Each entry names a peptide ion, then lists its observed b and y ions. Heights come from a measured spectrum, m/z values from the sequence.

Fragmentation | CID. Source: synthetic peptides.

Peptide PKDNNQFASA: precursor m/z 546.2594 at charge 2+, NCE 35
177.087 370 y2
226.155 130 b2
248.124 130 y3
341.182 30 b3
349.167 20 b6^2+
395.193 140 y4
422.701 40 b7^2+
455.225 90 b4
458.220 240 b8^2+
497.733 30 y9^2+
501.736 809 b9^2+
523.251 180 y5
569.268 140 b5
637.294 50 y6
697.326 440 b6
751.337 50 y7
844.395 450 b7
866.364 80 y8
915.432 999 b8
994.459 40 y9

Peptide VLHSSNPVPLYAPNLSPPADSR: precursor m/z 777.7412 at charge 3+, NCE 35
262.151 150 y2
273.138 10 y5^2+
321.664 150 y6^2+
365.180 10 y7^2+
368.193 90 b7^2+
377.178 20 y3
417.727 80 b8^2+
437.251 10 b4
448.215 20 y4
466.253 50 b9^2+
522.795 40 b10^2+
524.283 40 b5
527.270 529 y10^2+
545.268 70 y5
562.788 220 y11^2+
604.327 190 b11^2+
638.326 110 b6
639.846 330 b12^2+
642.321 999 y6
644.320 150 y12^2+
688.372 110 b13^2+
729.353 669 y7
735.378 100 b7
745.394 180 b14^2+
749.388 989 y14^2+
798.923 30 y15^2+
801.936 519 b15^2+
834.447 569 b8
842.437 140 y8
845.452 929 b16^2+
847.449 70 y16^2+
893.978 40 b17^2+
904.471 20 y17^2+
931.500 40 b9
942.504 40 b18^2+
947.987 30 y18^2+
956.480 70 y9
991.503 40 y19^2+
1035.536 140 b20^2+
1044.584 140 b10
1053.532 779 y10
1060.032 90 y20^2+
1079.052 30 b21^2+
1116.574 20 y21^2+
1124.569 100 y11
1207.647 100 b11
1278.684 410 b12
1287.633 30 y12
1497.770 100 y14
1689.896 40 b16

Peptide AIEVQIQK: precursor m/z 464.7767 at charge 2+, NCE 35
147.113 40 y1
185.128 270 b2
275.171 40 y2
314.171 120 b3
372.716 80 y6^2+
388.255 80 y3
413.239 70 b4
429.258 70 y7^2+
516.314 130 y4
541.298 50 b5
615.382 320 y5
654.382 80 b6
744.425 999 y6
782.441 160 b7

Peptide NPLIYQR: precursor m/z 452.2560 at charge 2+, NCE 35
175.119 140 y1
212.103 110 b2
290.166 30 y4^2+
303.178 500 y2
325.187 200 b3
346.708 350 y5^2+
395.235 999 y6^2+
438.271 30 b4
579.325 629 y4
601.334 200 b5
692.409 160 y5
729.393 40 b6
789.462 50 y6

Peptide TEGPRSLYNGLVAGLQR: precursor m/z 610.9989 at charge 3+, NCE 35
231.098 20 b2
303.178 40 y2
322.198 60 y6^2+
371.198 10 b7^2+
378.740 20 y7^2+
385.172 10 b4
407.251 20 y8^2+
416.262 90 y3
452.730 10 b8^2+
464.272 20 y9^2+
473.283 689 y4
509.751 60 b9^2+
538.262 150 b10^2+
541.273 20 b5
544.320 879 y5
545.804 270 y10^2+
594.804 799 b11^2+
602.346 190 y11^2+
628.305 10 b6
643.389 599 y6
644.338 999 b12^2+
645.862 220 y12^2+
679.857 689 b13^2+
708.367 150 b14^2+
723.912 20 y13^2+
741.389 40 b7
756.473 80 y7
764.910 110 b15^2+
772.439 20 y14^2+
800.950 160 y15^2+
813.494 50 y8
828.939 70 b16^2+
865.471 10 y16^2+
904.452 40 b8
927.537 20 y9
1075.517 40 b10
1188.601 50 b11

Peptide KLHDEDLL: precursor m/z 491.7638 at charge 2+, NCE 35
242.186 10 b2
245.186 50 y2
360.213 70 y3
369.674 60 b6^2+
379.245 70 b3
426.217 999 b7^2+
427.716 20 y7^2+
604.282 20 y5
623.315 30 b5
738.342 100 b6
741.341 30 y6
851.426 180 b7

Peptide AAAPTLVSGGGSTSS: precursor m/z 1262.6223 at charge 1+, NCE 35
525.303 30 b6
552.226 20 y7
624.372 170 b7
639.258 230 y8
711.404 100 b8
738.326 140 y9
768.425 50 b9
825.446 110 b10
851.411 80 y10
882.468 140 b11
952.458 20 y11
969.500 210 b12
1049.511 999 y12
1120.548 470 y13
1157.580 20 b14